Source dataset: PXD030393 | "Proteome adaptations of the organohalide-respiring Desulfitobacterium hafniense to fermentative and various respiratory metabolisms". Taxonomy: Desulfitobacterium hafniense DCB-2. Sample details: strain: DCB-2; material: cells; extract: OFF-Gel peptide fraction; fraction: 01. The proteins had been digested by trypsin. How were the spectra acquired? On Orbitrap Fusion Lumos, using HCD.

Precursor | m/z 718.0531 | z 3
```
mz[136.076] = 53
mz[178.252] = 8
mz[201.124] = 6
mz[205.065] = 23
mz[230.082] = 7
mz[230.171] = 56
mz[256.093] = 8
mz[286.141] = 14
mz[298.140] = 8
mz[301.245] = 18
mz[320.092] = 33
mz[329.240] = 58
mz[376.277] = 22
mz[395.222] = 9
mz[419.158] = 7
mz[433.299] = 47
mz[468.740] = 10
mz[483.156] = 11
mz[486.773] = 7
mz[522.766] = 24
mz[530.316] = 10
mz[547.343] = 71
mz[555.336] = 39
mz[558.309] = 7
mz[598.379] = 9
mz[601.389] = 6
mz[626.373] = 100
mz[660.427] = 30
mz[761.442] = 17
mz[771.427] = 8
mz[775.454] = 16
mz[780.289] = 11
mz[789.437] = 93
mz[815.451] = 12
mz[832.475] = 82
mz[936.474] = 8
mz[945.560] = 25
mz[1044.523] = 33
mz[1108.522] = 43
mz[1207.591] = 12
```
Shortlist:
#1 [TMT6plex]-VPEAYM[Oxidation]GDVIGDINGK[TMT6plex] (prob. 99%)
Mods: a TMT 6/10/11-plex tag on the N-terminus, oxidation on M6 and a TMT 6/10/11-plex tag on K16
Mass error: +4.0 ppm
Matched intensity: 90%
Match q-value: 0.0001
From protein: Elongation factor G (Dhaf_2972, B8FYS2)
Location: 588-603
Species: Desulfitobacterium hafniense
Fragment matches:
- b4, 626.373
- b5, 789.437
- y6, 832.475
- y3, 547.343
- b1, 329.240
- tag ion, 230.171
- imm. Y, 136.076
- y2, 433.299
- b8, 1108.522
- b3, 555.336
- b8-CH4SO, 1044.523
- int. M[Oxidation]GD, 320.092
- y4, 660.427
- y7, 945.560
- int. M[Oxidation]G, 205.065
- y1, 376.277
- a1, 301.245
- a5, 761.442
- y5, 775.454
- int. IGD, 286.141
- y6-NH3, 815.451
- b9, 1207.591
- int. YM[Oxidation]GD, 483.156
- y3-NH3, 530.316
- a4, 598.379
- b6, 936.474
- int. PEA, 298.140
- b5-H2O, 771.427
- int. M[Oxidation]GDV, 419.158